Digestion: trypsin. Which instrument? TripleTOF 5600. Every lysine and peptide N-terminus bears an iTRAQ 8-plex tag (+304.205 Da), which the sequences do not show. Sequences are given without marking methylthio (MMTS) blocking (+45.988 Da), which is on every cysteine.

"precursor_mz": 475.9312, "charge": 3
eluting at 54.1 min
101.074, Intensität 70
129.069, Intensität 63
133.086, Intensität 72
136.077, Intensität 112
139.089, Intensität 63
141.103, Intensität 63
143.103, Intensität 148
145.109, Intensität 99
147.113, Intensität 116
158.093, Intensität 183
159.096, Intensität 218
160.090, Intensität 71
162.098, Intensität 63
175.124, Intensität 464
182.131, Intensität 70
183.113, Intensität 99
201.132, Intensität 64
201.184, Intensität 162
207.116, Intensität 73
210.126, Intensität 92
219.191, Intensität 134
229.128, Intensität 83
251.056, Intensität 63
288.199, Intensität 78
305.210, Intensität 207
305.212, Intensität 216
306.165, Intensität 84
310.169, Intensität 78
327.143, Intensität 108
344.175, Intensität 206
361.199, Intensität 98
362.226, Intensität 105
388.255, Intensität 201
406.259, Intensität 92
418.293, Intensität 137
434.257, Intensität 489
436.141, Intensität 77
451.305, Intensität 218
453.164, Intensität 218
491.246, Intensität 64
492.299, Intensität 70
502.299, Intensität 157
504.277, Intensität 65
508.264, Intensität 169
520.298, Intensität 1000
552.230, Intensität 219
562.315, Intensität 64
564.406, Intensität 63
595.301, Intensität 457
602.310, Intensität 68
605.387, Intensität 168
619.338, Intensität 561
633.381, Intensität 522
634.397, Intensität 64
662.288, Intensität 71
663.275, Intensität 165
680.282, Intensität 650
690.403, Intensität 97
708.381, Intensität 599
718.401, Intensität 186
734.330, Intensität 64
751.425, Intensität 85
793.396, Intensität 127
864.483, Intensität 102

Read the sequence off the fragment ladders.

The precursor appears at m/z 475.9312 with charge 3+; its neutral mass is 1424.772 Da.

From the C-terminus, the y series, with water plus one proton (19.018) as its origin:
y2 361.199: +342.181 = possibly R + W
y3 508.264: +147.065 = F
y4 595.301: +87.037 = S
y5 708.381: +113.080 = L/I
y? 864.483: +156.102 = possibly R, or G + V
Delta (MH+ - last y): 561.30 = possibly E + Q, after taking off the terminal +304.21

b-ion ladder, read starting at the N-terminus, from a single proton (1.007):
b1 434.257: +433.250 = E with the terminal +304.21
b2 562.315: +128.058 = Q
b3 619.338: +57.023 = G
b4 718.401: +99.063 = V

These steps get as far as EQGVLSF[342.181], leaving the gaps open. Mass does not tell L from I, so L stands for either.

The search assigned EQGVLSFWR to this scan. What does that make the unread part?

Gap 342.181 -> WR (342.180)
Peptide mass: 1424.772 Da (calculated).

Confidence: 99%
What each peak is: y1-NH3 at 158.093 | tag ion at 305.212 | y2-NH3 at 344.175 | y2 at 361.199 | a1 at 406.259 | b1 at 434.257 | y3-NH3 at 491.246 | y3 at 508.264 | b2 at 562.315 | y4 at 595.301 | b3-NH3 at 602.310 | b3 at 619.338 | y5 at 708.381 | b4 at 718.401 | y7 at 864.483